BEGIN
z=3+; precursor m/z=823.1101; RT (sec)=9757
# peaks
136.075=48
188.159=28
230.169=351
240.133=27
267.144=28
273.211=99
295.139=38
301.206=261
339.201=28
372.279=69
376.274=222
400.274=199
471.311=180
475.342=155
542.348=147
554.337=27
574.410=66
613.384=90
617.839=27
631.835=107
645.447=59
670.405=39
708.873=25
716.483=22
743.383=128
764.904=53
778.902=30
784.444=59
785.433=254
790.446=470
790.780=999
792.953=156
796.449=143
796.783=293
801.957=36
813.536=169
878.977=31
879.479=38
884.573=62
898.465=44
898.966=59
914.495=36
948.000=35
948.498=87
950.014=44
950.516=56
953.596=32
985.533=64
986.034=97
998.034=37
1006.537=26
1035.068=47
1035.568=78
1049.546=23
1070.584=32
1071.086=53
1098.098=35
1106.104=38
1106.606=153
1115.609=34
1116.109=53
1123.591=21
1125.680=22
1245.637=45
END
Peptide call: (tmt)-AVAAAGDYTGRPGS(ph)APAAVVK(tmt) 99%
Mods: a TMT 6/10/11-plex tag on the N-terminus, phosphorylation on S14 and a TMT 6/10/11-plex tag on K21 | Elemental formula: C100[13C]8H178N27[15N]2O34P | Theoretical neutral mass: 2466.3038 Da | Precursor mass error: +1.9 ppm | Bonds covered: 18 of 20 | Protein: Flagellar associated protein (CHLRE_05g245701v5, A0A2K3DS96) | Organism: Chlamydomonas reinhardtii
Ions assigned: {"376.274": "y1", "475.342": "y2", "574.410": "y3", "645.447": "y4", "716.483": "y5", "813.536": "y6", "884.573": "y7", "301.206": "b1", "400.274": "b2", "471.311": "b3", "542.348": "b4", "613.384": "b5", "670.405": "b6", "785.433": "b7", "948.498": "b8", "1049.546": "b9", "631.835": "b11++", "708.873": "b13++", "953.596": "y8-H3PO4", "554.337": "y10-H3PO4++", "792.953": "y14-H3PO4++", "878.977": "y16-H3PO4++", "914.495": "y17-H3PO4++", "950.014": "y18-H3PO4++", "985.533": "y19-H3PO4++", "1035.068": "y20-H3PO4++", "1245.637": "b11-NH3", "743.383": "b14-H3PO4++", "778.902": "b15-H3PO4++", "898.465": "b18-H3PO4++", "948.000": "b19-H3PO4++", "273.211": "a1", "372.279": "a2", "790.446": "prec-H3PO4+++", "240.133": "internal APA", "339.201": "internal PAAV", "136.075": "immonium Y", "230.169": "tag ion", "790.780": "prec-H3PO4+++ M+1", "879.479": "y16-H3PO4++ M+1", "898.966": "b18-H3PO4++ M+1", "950.516": "y18-H3PO4++ M+1", "986.034": "y19-H3PO4++ M+1", "1035.568": "y20-H3PO4++ M+1"}

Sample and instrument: The sample comes from Chlamydomonas reinhardtii. Sample details: method: TMT 6-plex, Q Exactive Plus. The proteins underwent trypsin digestion. Which fragmentation method? HCD.